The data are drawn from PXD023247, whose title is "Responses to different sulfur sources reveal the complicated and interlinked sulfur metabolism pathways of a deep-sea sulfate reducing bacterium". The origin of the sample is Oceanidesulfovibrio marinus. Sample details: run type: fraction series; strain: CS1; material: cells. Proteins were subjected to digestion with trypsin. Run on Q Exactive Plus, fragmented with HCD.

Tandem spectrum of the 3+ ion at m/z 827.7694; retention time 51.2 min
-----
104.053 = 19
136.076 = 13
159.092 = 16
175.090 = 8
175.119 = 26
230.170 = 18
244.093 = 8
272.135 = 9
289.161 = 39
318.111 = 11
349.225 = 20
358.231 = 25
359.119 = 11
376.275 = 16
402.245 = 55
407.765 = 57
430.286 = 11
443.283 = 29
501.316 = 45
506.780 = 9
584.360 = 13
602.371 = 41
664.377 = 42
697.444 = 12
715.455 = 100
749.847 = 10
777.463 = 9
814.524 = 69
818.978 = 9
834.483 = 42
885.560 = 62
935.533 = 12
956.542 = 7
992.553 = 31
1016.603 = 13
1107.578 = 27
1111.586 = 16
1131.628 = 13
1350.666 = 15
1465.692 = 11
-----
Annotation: 175.12 is y1 +R, 289.16 is y2 +N, 402.25 is y3 +L, 664.38 is y5 +YV, 777.46 is y6 +L, 834.48 is y7 +G, 935.53 is y8 +T, 992.55 is y9 +G, 1107.58 is y10 +D, 1350.67 is y13 +GGE, 1465.69 is y14 +D, 430.29 is b2 +(tmt)-TV, 602.37 is b4 +AT, 715.46 is b5 +L, 814.52 is b6 +V, 885.56 is b7 +A, 1016.60 is b8 +M, 1131.63 is b9 +D, 272.14 is y2-NH3, 584.36 is b4-H2O, 697.44 is b5-H2O, 244.09 is internal-GGE, 318.11 is internal-AMD, 359.12 is internal-DGGE, 104.05 is imm. M, 136.08 is imm. Y, 230.17 is whole tag
Peptide call: (tmt)-TVATLVAMDGGEDGTGLYVLNR
Estimated probability: 0.99
Mods: a TMT 6/10/11-plex tag on the N-terminus; Formula: C104[13C]4H178N27[15N]O36S; Mass error: +3.2 ppm; Explained intensity: 73%; Bonds covered: 16 of 21; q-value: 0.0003; Neutral mass: 2480.286 Da